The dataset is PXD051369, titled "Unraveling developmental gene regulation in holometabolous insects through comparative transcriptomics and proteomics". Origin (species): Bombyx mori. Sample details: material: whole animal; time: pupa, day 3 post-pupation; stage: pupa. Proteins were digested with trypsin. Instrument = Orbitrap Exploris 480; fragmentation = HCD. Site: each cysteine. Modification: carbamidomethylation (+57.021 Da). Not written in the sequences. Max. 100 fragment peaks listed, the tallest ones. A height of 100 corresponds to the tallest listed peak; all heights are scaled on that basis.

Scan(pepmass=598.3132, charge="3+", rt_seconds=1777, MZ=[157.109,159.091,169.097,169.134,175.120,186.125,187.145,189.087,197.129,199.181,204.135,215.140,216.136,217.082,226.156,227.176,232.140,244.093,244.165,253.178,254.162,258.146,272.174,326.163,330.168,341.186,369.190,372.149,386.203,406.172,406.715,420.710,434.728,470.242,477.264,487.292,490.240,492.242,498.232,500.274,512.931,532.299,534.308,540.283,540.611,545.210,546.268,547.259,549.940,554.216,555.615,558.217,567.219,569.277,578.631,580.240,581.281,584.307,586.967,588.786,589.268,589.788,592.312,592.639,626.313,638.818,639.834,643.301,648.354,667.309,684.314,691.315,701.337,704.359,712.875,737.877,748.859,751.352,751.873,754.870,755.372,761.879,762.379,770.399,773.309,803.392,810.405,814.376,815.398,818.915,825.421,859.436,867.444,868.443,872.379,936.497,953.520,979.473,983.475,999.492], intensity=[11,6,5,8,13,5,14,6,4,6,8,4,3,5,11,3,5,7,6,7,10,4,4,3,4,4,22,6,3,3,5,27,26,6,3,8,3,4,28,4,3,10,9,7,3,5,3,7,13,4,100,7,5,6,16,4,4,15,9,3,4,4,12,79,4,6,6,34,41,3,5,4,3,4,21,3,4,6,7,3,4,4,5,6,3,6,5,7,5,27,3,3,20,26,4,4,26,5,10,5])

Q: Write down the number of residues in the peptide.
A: Residue count: 14.

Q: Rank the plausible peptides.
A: RPDEWRPAERPQQK (confident)

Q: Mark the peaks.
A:
* 159.091 = Imm-W
* 254.162 = b2
* 258.146 = y2-NH3
* 369.190 = b3
* 386.203 = y3-NH3
* 420.710 = b6 2+
* 477.264 = y8 2+
* 498.232 = b4
* 569.277 = b9 2+
* 592.312 = prec-H2O 3+
* 592.639 = prec-NH3 3+
* 638.818 = b10-NH3 2+
* 648.354 = y10 2+
* 684.314 = b5
* 704.359 = y11-NH3 2+
* 712.875 = y11 2+
* 761.879 = y12-NH3 2+
* 762.379 = y12-NH3 2+ iso1
* 810.405 = y13-NH3 2+
* 815.398 = b13-NH3 2+
* 818.915 = y13 2+
* 936.497 = y8-NH3
* 953.520 = y8
Another precursor seems to contribute: TIDPKPCNPR [z=2] - y1 175.120, b2 215.140, y2 272.174, b3 330.168, y5 643.301, y7 868.443, y8 983.475